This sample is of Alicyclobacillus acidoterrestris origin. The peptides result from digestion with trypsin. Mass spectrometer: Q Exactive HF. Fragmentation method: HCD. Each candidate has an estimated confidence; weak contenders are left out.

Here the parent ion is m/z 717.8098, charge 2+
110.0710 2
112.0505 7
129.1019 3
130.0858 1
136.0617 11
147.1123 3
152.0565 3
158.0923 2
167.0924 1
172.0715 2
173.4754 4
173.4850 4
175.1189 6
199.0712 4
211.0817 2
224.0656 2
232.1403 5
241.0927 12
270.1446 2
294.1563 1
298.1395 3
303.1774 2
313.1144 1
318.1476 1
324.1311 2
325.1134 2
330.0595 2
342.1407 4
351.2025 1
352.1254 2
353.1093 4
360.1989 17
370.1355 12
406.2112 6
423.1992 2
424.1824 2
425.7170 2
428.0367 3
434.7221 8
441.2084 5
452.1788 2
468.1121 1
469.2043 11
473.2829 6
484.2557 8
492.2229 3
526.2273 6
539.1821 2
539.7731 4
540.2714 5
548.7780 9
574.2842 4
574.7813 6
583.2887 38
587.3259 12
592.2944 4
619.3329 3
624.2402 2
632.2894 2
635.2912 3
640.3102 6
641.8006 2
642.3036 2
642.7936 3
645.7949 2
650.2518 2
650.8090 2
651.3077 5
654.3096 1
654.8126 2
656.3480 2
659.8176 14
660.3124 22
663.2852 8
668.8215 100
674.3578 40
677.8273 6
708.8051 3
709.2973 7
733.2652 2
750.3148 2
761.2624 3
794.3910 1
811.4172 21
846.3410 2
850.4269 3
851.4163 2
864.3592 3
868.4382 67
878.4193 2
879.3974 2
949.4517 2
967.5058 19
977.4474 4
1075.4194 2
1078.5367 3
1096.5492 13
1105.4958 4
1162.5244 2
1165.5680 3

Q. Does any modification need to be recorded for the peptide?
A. Yes. Mods: phosphorylation on S3.

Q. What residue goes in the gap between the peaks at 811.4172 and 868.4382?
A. gap=57.0210; residue=glycine (G); residue mass=57.0215

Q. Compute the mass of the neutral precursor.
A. It comes to 1433.605 Da, via (m/z − 1.00728) × 2.

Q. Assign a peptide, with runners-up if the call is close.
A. GNS[Phospho]EVGHSNIGAGR
Probability correct: 0.99

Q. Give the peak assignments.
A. y1 175.12 | y2 232.14 | y3 303.18 | y4 360.20 | y5 473.28 | y6 587.33 | y7 674.36 | y8 811.42 | y8^2 406.21 | y9 868.44 | y9^2 434.72 | y10 967.51 | y10^2 484.26 | y11 1096.55 | y11^2 548.78 | b2 172.07 | b4 468.11 | b7 761.26 | b10 1075.42 | y1-NH3 158.09 | y7-H2O 656.35 | y8-NH3 794.39 | y9-H2O 850.43 | y9-NH3 851.42 | y9-H2O^2 425.72 | y11-H2O 1078.54 | y11-H2O^2 539.77 | y12-H3PO4 1165.57 | y12-H3PO4^2 583.29 | y13-H3PO4^2 640.31 | b3-H3PO4 241.09 | b4-H3PO4 370.14 | b5-H3PO4 469.20 | b6-H3PO4 526.23 | b7-H3PO4 663.29 | b8-H3PO4 750.31 | b9-H3PO4 864.36 | b10-H3PO4 977.45 | b12-H3PO4 1105.50 | b13-H3PO4 1162.52 | a7 733.27 | prec-H3PO4^2 668.82 | prec-H2O^2 708.81 | prec-NH3^2 709.30 | internal VGH 294.16 | internal EVGH 423.20 | Imm-H 110.07 | y11-H2O^2 isotope 540.27